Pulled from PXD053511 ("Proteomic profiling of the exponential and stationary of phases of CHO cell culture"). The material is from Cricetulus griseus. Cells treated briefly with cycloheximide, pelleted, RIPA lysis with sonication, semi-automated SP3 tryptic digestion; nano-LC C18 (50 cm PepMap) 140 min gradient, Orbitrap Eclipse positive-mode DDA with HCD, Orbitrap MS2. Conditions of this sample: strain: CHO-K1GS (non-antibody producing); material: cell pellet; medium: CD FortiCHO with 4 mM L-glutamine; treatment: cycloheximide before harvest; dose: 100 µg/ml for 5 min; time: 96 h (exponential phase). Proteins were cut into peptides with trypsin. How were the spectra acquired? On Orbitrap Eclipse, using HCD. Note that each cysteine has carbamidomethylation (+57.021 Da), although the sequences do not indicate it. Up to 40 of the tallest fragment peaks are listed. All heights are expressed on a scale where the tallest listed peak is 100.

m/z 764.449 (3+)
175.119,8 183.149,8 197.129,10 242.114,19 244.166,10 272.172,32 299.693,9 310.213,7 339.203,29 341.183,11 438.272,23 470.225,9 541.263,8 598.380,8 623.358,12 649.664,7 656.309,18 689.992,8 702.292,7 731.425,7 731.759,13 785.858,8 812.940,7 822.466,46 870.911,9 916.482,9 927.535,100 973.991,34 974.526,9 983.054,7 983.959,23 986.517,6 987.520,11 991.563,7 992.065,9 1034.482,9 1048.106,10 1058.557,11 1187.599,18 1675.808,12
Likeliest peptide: VPLQPIPTSLPPQIPDGLRPR, probability 0.90
Formula: C105H175N29O28
Monoisotopic mass: 2290.3161 Da
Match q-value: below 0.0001
Stretches of unproven order: P5-I6, P7-L10, P11-D16, G17-R19
Ion assignments: y1 = 175.119 | y2 = 272.172 | y5 = 598.380 | y5 2+ = 299.693 | y11 2+ = 623.358 | y15 2+ = 822.466 | y17 2+ = 927.535 | y18 2+ = 991.563 | y19 2+ = 1048.106 | y20 3+ = 731.425 | b2 = 197.129 | b3 = 310.213 | b4 = 438.272 | y18-NH3 2+ = 983.054 | internal PLQ = 339.203 | y20 3+ M+1 = 731.759 | y18 2+ M+1 = 992.065